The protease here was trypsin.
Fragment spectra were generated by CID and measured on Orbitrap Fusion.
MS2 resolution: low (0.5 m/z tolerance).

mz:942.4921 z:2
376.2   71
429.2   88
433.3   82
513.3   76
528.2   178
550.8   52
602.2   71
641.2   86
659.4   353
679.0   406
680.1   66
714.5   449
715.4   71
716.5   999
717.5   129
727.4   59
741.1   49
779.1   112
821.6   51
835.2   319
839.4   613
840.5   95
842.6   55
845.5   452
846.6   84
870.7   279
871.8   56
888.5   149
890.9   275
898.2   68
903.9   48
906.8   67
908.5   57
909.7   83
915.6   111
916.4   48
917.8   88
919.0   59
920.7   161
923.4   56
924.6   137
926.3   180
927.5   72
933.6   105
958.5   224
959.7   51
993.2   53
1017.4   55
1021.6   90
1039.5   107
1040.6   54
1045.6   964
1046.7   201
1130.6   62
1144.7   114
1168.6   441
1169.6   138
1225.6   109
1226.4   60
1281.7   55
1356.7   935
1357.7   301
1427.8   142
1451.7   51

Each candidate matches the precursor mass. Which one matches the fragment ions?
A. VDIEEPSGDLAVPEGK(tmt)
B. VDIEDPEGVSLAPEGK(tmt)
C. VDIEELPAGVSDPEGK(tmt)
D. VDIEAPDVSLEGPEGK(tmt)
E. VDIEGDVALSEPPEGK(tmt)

Choice D, VDIEAPDVSLEGPEGK(tmt). In terms of matched b and y ions, the counts are 9 for A, 9 for B, 11 for C, 21 for D and 9 for E.

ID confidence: 0.99
Fragment matches: y1 +K(tmt) (376.2), y2 +G (433.3), y4 +PE (659.4), y5 +G (716.5), y6 +E (845.5), y7 +L (958.5), y8 +S (1045.6), y9 +V (1144.7), y11 +PD (1356.7), y11^2+ (679.0), y12 +A (1427.8), y12^2+ (714.5), y13^2+ +E (779.1), b5 (528.2), b8 +PDV (839.4), b10 +SL (1039.5), b11 +E (1168.6), b12 +G (1225.6), b14 +PE (1451.7), b9-H2O (908.5), b10-H2O (1021.6), a4 (429.2), precursor-H2O^2+ (933.6), y5 iso1 (717.5), b8 iso1 (840.5), y6 iso1 (846.6), y7 iso1 (959.7), b10 iso1 (1040.6), y8 iso1 (1046.7), b11 iso1 (1169.6), y11 iso1 (1357.7)